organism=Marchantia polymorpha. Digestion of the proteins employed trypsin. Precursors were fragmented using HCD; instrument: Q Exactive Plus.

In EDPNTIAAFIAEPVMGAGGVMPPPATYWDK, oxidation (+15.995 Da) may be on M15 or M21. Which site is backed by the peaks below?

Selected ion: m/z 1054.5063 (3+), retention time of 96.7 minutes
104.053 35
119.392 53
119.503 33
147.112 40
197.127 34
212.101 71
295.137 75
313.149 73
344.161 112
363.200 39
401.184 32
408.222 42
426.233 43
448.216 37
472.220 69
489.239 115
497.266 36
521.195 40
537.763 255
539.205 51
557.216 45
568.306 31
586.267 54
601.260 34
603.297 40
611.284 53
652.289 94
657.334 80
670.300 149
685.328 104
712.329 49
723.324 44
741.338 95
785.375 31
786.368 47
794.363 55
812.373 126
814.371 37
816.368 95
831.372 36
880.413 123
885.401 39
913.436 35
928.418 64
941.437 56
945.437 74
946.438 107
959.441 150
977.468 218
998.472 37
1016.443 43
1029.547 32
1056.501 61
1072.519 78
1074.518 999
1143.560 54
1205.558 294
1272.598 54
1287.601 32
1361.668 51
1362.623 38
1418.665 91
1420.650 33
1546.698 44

Site: M15. Peptide: EDPNTIAAFIAEPVM(+15.99)GAGGVMPPPATYWDK. A fit to y10 at 1205.558 and y13 at 1418.665 is obtained with M15 and not with M21.

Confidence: confident, 99%
Matched peaks: 147.112 y1; 448.216 y3; 611.284 y4; 712.329 y5; 880.413 y7; 977.468 y8; 489.239 y8²⁺; 1074.518 y9; 537.763 y9²⁺; 1205.558 y10; 1418.665 y13; 945.437 y18²⁺; 557.216 b5; 670.300 b6; 741.338 b7; 812.373 b8; 959.441 b9; 1072.519 b10; 1143.560 b11; 1272.598 b12; 1056.501 y9-H2O; 1287.601 y11-NH3; 539.205 b5-H2O; 652.289 b6-H2O; 723.324 b7-H2O; 794.363 b8-H2O; 941.437 b9-H2O; 197.127 int(PV); 212.101 int(PN); 295.137 int(PNT-H2O); 313.149 int(PNT); 344.161 int(PVM(+15.99)); 363.200 int(PPPA); 401.184 int(PVM(+15.99)G); 426.233 int(PNTI); 472.220 int(PVM(+15.99)GA); 497.266 int(PNTIA); 568.306 int(PNTIAA); 104.053 immonium M